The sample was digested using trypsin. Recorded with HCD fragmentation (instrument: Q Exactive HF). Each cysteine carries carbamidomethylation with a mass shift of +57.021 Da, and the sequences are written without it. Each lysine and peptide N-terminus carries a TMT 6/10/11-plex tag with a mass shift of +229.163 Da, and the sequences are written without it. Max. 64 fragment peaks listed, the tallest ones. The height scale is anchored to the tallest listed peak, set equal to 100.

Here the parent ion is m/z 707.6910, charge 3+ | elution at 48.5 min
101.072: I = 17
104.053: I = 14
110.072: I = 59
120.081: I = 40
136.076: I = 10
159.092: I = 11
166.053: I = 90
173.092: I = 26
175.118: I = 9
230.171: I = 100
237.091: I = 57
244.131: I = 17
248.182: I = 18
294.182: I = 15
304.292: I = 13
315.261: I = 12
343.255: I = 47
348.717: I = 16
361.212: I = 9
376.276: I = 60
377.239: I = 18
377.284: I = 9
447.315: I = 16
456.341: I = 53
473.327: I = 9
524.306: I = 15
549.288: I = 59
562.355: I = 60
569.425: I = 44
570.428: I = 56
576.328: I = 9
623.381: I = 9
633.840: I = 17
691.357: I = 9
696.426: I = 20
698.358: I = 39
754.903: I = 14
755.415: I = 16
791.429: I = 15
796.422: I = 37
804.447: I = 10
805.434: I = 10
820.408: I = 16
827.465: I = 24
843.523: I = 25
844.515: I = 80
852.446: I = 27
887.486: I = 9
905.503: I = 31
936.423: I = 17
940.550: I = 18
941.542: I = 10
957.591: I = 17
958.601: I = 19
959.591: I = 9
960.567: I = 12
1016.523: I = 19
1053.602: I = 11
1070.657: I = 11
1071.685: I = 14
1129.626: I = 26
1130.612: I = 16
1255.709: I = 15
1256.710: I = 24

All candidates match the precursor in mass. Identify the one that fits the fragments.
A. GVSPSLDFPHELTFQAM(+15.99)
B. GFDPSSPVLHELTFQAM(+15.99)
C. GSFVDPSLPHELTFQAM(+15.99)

It is B, GFDPSSPVLHELTFQAM(+15.99).

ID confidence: high, 99%
Peak labels: imm. Q at 101.07 | imm. M at 104.05 | imm. H at 110.07 | imm. F at 120.08 | y_1+ at 166.05 | y_2-CH4SO+ at 173.09 | tag ion at 230.17 | y_2+ at 237.09 | b_3+ at 549.29 | b_10++ at 633.84 | b_11++ at 698.36 | b_12++ at 754.90 | b_13-H2O++ at 796.42 | b_13++ at 805.43 | b_6+ at 820.41 | b_8+ at 1016.52 | b_9+ at 1129.63